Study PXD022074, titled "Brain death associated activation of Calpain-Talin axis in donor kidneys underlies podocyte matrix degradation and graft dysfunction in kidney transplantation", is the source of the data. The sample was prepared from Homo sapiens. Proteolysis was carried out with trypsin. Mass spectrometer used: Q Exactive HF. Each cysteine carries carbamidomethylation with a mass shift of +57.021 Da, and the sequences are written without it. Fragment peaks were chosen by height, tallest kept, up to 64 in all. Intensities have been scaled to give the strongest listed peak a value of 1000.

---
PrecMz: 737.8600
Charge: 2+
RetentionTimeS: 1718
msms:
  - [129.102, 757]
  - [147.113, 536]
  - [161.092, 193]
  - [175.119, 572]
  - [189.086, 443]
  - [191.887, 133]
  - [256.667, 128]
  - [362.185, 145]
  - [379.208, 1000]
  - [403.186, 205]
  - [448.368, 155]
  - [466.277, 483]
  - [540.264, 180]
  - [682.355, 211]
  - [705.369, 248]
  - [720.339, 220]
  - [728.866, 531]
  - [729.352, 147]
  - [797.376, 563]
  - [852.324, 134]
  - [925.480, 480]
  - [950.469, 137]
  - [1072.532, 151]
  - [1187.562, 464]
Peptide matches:
* TSVDFKDTDYKR (confidence 99%)
Mods: none
Formula: C64H99N17O23
Error: -3.1 ppm
Backbone bonds with an ion: 8 of 11
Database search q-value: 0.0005
Protein match: Cytosolic purine 5'-nucleotidase (NT5C2, P49902)
Protein positions: 510-521
Organism: Homo sapiens
Measured neutral mass: 1473.705 Da
Residues whose order the peaks leave open: T1-S2, T8-D9, Y10-K11
Peak assignments:
161.092 a2
175.119 y1
189.086 b2
403.186 b4
466.277 y3
682.355 y5
728.866 precursor-H2O 2+
729.352 precursor-NH3 2+
797.376 y6
925.480 y7
1072.532 y8
1187.562 y9